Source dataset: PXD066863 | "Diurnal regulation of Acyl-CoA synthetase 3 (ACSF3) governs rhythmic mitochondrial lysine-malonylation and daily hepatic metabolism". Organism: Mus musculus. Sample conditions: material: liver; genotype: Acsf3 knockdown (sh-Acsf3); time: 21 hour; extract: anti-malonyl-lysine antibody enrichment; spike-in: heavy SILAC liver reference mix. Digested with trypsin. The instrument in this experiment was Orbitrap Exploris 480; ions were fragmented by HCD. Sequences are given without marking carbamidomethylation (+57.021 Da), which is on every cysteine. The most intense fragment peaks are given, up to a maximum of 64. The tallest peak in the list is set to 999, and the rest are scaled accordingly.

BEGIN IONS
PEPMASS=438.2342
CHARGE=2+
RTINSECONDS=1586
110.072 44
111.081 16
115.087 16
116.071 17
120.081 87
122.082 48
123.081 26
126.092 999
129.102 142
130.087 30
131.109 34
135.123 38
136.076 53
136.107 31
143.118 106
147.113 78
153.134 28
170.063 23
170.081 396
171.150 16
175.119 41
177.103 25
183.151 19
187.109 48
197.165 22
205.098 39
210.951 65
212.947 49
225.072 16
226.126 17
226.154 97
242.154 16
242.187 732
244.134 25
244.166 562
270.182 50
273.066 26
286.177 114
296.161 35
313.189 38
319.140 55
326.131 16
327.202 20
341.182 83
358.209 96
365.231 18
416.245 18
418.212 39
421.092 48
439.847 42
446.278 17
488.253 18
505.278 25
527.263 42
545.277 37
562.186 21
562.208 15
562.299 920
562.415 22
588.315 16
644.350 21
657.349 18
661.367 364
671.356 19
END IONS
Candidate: K[Malonyl]VGFNPK 99%
Molecular formula: C40H62N10O12 | Calculated mass: 874.4549 Da | Share of listed intensity explained: 46% | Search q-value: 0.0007 | Protein: Eukaryotic peptide chain release factor GTP-binding subunit ERF3A (Gspt1, Q8R050) | Position in protein: 384-390 | Order not shown by the fragments: none
Fragment matches: 562.299 (y5), 244.166 (y2), 661.367 (y6), 129.102 (y1-H2O), 286.177 (a2), 226.154 (y2-H2O), 358.209 (y3), 120.081 (Imm-F), 341.182 (y3-NH3), 147.113 (y1), 319.140 (internal GFN), 187.109 (a1), 205.098 (internal GF), 418.212 (internal VGFN), 545.277 (y5-NH3), 296.161 (b2-H2O), 130.087 (y1-NH3), 177.103 (internal GF-CO), 505.278 (y4), 488.253 (y4-NH3)